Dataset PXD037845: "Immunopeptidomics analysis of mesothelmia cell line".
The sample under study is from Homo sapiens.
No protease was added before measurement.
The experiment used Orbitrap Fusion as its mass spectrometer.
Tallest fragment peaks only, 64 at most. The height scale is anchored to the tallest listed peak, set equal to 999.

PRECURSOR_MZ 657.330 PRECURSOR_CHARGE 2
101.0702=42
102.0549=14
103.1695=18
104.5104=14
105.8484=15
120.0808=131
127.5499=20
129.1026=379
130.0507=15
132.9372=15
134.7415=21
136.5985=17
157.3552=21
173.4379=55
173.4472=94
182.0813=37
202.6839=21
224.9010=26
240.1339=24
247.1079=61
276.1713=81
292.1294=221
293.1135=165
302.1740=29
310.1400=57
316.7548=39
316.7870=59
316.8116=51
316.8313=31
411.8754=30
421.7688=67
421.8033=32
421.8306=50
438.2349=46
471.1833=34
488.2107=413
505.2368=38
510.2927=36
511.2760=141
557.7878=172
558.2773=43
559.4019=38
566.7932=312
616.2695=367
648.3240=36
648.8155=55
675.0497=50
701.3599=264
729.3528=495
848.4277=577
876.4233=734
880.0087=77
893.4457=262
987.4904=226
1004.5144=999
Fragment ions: Imm-Q (101.0702), Imm-E (102.0549), Imm-F (120.0808), y1 (182.0813), FK internal (276.1713), y2-H2O (292.1294), y2-NH3 (293.1135), y2 (310.1400), y3 (438.2349), b4-NH3 (471.1833), b4 (488.2107), b9-H2O(2+) (557.7878), b9-NH3(2+) (558.2773), b9(2+) (566.7932), b5 (616.2695), p-H2O(2+) (648.3240), p-NH3(2+) (648.8155), a6 (701.3599), b6 (729.3528), a7 (848.4277), b7 (876.4233), b8-NH3 (987.4904), b8 (1004.5144)
First choice: RESDQLFKQY (prob. 99%)
Modifications: none | Molecular formula: C58H88N16O19 | Calculated mass: 1312.6412 Da | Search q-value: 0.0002 | From protein: Tetratricopeptide repeat protein 39C (TTC39C, Q8N584) | Position in protein: 46-55 | Taxon: Homo sapiens | Stretches of unproven order: R1-D4